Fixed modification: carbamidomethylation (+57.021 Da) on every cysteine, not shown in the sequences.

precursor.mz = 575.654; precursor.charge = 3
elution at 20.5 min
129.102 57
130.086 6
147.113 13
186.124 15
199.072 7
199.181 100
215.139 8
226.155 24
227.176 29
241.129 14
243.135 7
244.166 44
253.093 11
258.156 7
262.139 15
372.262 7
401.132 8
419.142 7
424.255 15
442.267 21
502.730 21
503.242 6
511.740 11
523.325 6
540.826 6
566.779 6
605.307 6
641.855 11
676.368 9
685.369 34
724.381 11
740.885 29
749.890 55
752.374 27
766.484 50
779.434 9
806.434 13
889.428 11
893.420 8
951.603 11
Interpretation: LLESSDEGKPVKPTPK
P(correct): 0.99
PTMs: none | Monoisotopic mass: 1723.9356 Da | Cleavages seen: 10 of 15 | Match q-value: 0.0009 | Measured neutral mass: 1723.940 Da | Stretches of unproven order: S5-D6, G8-K9, P10-K12, P13-T14
Ions assigned: [(129.10, "y1-H2O"), (130.09, "y1-NH3"), (147.11, "y1"), (186.12, "int GK"), (199.18, "a2"), (215.14, "int LE-CO"), (226.16, "y2-H2O"), (227.18, "b2"), (243.14, "int LE"), (244.17, "y2"), (419.14, "int ESSD"), (424.26, "y4-H2O"), (442.27, "y4"), (523.33, "int PVKPT"), (540.83, "y10^2+"), (641.86, "y12^2+"), (676.37, "y13-H2O^2+"), (685.37, "y13^2+"), (740.89, "y14-H2O^2+"), (749.89, "y14^2+"), (766.48, "y7"), (806.43, "y15^2+"), (951.60, "y9")]

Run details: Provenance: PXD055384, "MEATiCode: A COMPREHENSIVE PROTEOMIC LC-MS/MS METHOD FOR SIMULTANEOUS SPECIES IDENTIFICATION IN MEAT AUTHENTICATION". Cleaved with trypsin. The peptide ions were fragmented by HCD; the mass spectrometer was Q Exactive.